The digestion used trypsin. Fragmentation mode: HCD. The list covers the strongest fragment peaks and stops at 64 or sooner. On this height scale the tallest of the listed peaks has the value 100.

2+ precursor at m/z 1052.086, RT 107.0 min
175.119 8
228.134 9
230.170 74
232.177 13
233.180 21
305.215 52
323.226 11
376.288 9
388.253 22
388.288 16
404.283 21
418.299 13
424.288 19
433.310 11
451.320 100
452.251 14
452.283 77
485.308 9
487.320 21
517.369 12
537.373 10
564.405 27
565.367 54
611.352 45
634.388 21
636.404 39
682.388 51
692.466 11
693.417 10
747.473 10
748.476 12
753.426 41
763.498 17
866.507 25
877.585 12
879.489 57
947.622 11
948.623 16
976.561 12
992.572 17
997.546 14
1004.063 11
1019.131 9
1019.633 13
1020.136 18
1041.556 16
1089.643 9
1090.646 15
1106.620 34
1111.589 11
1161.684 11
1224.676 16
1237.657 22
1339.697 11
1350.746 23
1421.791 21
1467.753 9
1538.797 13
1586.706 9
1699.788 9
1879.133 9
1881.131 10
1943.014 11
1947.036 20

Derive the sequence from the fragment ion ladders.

In neutral form, the 2+ precursor at m/z 1052.086 has a mass of 2102.157 Da.

y ladder (C-terminus first), start = water + proton (19.018):
y1 451.320: +432.302 = K(+304.21)
y2 611.352: +160.032 = C(+57.02)
y3 682.388: +71.036 = A
y4 753.426: +71.038 = A
y5 866.507: +113.081 = L/I
y6 997.546: +131.039 = M
y7 1111.589: +114.043 = N
y8 1224.676: +113.087 = L/I
y9 1339.697: +115.021 = D
y? 1467.753: +128.056 = perhaps Q, or A + G (order unknown)
y? 1538.797: +71.044 = A
From the final y ion to the full peptide (MH+): 564.37 = perhaps F + L/I, after taking off the terminal +304.21 (order unknown)

b ladder as read from the N-terminus, with a proton (1.007) as the base:
b1 452.283: +451.276 = F with the terminal +304.21
b2 565.367: +113.084 = L/I
b3 636.404: +71.037 = A
b4 693.417: +57.013 = G
b? 879.489: +186.072 = perhaps W, or A + D, or E + G (order unknown)
b? 992.572: +113.083 = L/I
b? 1106.620: +114.048 = N
b? 1237.657: +131.037 = M
b? 1350.746: +113.089 = L/I
b? 1421.791: +71.045 = A
Last b ion to whole peptide (MH+, less water): 663.36 = residues not identified by this step

Across the two ladders, b 693.417 to the complement of y 1339.697: 71.06 = A

The peptide assignment is [TMTpro]-FIAGADINMLAAC[Carbamidomethyl]K[TMTpro], for which the calculated mass is 2102.151 Da. Caveat: nothing in these steps tells L from I.

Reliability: very high
Labelled peaks: 228.134 is int. IN | 305.215 is whole tag | 424.288 is a1 | 433.310 is y1-H2O | 451.320 is y1 | 452.283 is b1 | 537.373 is a2 | 565.367 is b2 | 611.352 is y2 | 636.404 is b3 | 682.388 is y3 | 693.417 is b4 | 753.426 is y4 | 866.507 is y5 | 879.489 is b6 | 992.572 is b7 | 997.546 is y6 | 1106.620 is b8 | 1111.589 is y7 | 1224.676 is y8 | 1237.657 is b9 | 1339.697 is y9 | 1350.746 is b10 | 1421.791 is b11 | 1467.753 is y11 | 1538.797 is y12